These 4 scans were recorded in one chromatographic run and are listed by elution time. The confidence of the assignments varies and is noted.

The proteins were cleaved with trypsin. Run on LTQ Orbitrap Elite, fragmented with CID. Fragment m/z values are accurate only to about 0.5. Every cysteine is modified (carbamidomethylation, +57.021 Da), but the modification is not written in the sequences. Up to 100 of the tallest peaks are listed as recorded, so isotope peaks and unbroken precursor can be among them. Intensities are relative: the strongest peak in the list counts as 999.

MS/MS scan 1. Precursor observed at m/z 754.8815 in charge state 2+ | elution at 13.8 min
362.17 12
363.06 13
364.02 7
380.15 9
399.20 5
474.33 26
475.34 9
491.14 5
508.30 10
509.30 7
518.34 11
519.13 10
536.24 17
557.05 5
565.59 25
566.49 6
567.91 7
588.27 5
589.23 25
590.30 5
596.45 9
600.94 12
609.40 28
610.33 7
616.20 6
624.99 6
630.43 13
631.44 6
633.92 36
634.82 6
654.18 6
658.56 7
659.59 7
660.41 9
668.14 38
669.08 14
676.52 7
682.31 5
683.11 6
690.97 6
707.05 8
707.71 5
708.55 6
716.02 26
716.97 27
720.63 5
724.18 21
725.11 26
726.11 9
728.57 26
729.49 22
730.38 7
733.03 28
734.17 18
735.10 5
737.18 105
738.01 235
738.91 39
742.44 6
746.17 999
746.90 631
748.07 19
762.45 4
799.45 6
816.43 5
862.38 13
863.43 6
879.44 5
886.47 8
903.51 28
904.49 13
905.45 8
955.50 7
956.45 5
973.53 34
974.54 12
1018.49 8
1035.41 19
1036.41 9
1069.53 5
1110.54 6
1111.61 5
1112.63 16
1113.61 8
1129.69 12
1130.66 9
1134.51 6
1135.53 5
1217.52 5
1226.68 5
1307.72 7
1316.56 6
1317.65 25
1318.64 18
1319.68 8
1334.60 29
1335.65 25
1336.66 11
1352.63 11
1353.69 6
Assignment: RQNHPESGEVTVR
Estimated probability: 90%
Theoretical neutral mass: 1507.7492 Da
Mass error: -0.5 ppm
Protein: Histone acetyltransferase p300 (EP300, Q09472)
Taxon: Homo sapiens
Assignments: 474.33: y4 | 475.34: y4 isotope | 746.17: precursor-H2O++ | 973.53: y9 | 974.54: y9 isotope | 1317.65: b12-NH3 | 1318.64: b12-NH3 isotope

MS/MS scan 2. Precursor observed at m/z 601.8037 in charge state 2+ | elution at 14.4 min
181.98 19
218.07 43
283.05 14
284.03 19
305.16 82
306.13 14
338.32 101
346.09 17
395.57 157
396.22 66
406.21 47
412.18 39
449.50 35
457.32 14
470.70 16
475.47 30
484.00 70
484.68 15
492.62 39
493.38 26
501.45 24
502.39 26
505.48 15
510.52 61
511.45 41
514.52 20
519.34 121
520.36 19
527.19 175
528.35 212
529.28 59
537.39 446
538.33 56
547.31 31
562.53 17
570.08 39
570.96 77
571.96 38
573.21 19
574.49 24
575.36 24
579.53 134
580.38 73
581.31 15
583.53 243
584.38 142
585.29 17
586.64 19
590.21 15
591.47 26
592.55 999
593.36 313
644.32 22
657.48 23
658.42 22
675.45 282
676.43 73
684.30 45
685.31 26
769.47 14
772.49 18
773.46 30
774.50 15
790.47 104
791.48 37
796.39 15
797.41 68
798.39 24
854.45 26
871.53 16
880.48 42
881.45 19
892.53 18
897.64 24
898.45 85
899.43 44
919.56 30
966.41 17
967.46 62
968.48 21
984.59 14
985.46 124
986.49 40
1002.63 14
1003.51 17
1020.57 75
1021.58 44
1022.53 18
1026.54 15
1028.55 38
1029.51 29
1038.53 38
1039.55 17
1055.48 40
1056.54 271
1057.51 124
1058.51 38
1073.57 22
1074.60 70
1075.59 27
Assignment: [-17.0265]-QATEDRLTSAK
Estimated probability: 99%
Theoretical neutral mass: 1201.5939 Da
Mass error: -0.9 ppm
Assignments: 305.16: y3 | 338.32: y6++ | 396.22: b4-NH3 | 406.21: y4 | 519.34: y5 | 520.36: y5 isotope | 528.35: b5 | 529.28: b5 isotope | 537.39: y10-H2O++ | 592.55: precursor-H2O++ | 657.48: y6-H2O | 675.45: y6 | 676.43: y6 isotope | 684.30: b6 | 685.31: b6 isotope | 773.46: y7-NH3 | 774.50: y7-NH3 isotope | 790.47: y7 | 791.48: y7 isotope | 797.41: b7 | 798.39: b7 isotope | 880.48: b8-H2O | 898.45: b8 | 899.43: b8 isotope | 919.56: y8 | 967.46: b9-H2O | 985.46: b9 | 986.49: b9 isotope | 1020.57: y9 | 1021.58: y9 isotope | 1028.55: a10 | 1038.53: b10-H2O | 1056.54: b10 | 1057.51: b10 isotope | 1073.57: y10-H2O | 1074.60: y10-NH3 | 1075.59: y10-NH3 isotope

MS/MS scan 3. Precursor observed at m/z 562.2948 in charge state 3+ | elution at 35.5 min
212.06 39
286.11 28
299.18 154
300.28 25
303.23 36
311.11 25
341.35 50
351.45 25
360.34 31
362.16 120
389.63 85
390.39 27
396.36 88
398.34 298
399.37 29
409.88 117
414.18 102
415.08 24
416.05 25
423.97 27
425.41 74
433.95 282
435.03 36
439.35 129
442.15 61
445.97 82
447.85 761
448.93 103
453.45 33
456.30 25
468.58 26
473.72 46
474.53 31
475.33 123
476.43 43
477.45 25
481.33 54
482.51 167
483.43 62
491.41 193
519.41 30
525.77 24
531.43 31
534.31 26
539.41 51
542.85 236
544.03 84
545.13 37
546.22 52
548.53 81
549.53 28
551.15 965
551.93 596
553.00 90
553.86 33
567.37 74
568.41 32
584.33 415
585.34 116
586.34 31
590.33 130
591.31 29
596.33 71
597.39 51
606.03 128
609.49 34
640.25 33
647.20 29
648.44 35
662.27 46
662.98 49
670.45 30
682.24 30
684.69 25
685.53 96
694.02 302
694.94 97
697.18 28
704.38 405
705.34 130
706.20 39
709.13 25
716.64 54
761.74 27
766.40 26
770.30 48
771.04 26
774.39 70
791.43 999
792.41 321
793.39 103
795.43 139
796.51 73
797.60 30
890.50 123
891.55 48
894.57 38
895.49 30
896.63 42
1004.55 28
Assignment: K[+42.0106]KPGMPNVSNDLSQK
Estimated probability: 80%
Next best: KK[+42.0106]PGMPNVSNDLSQK [20%]
Too few site-determining ions to place the modification firmly.
Protein: Histone acetyltransferase p300 (EP300, Q09472)
Taxon: Homo sapiens
Assignments for the first candidate: 299.18: b2 | 362.16: y3 | 396.36: y7++ or b3 | 398.34: b7++ | 445.97: y8++ | 447.85: b8++ | 475.33: y4 | 476.43: y4 isotope | 482.51: b9-H2O++ | 491.41: b9++ | 548.53: b10++ | 551.15: y10++ | 584.33: b5 | 585.34: b5 isotope | 590.33: y5 | 591.31: y5 isotope | 606.03: b11++ | 694.02: y13++ | 704.38: y6 | 705.34: y6 isotope | 791.43: y7 | 792.41: y7 isotope | 795.43: b7 | 796.51: b7 isotope | 890.50: y8 | 891.55: y8 isotope | 894.57: b8 | 1004.55: y9

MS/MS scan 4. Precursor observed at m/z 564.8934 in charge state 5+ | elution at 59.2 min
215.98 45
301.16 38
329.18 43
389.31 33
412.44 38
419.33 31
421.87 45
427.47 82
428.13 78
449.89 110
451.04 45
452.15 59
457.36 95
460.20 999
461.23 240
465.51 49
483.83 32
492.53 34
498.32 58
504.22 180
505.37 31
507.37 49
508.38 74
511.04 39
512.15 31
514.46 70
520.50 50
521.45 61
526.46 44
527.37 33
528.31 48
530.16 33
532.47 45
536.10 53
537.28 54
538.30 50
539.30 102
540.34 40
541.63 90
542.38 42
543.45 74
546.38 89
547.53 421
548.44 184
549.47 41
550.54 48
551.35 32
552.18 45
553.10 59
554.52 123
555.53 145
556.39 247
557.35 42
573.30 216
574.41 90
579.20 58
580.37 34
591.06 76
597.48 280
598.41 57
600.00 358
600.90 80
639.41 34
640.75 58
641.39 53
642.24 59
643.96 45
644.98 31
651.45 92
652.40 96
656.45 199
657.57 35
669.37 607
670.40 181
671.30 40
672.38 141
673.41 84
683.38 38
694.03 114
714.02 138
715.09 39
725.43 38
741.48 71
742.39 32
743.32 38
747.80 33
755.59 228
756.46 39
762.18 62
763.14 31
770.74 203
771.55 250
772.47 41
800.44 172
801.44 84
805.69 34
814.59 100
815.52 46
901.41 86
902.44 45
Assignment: GNK[+42.0106]KKPGMPNVSNDLSQKLYATMEK
Estimated probability: 35%
Next best: GNKK[+42.0106]KPGMPNVSNDLSQKLYATMEK [35%]; GNKKK[+42.0106]PGMPNVSNDLSQKLYATMEK [25%]; [+42.0106]-GNKKKPGMPNVSNDLSQKLYATMEK [5%]
Too few site-determining ions to place the modification firmly.
Protein: Histone acetyltransferase p300 (EP300, Q09472)
Taxon: Homo sapiens
Assignments for the first candidate: 504.22: b14+++ | 556.39: y9++ | 579.20: y5 | 597.48: b11++ | 600.00: y10++ | 656.45: y11++ or b18+++ | 694.03: b19+++ | 714.02: y12++ | 755.59: b14++ | 770.74: y13++ | 814.59: y14++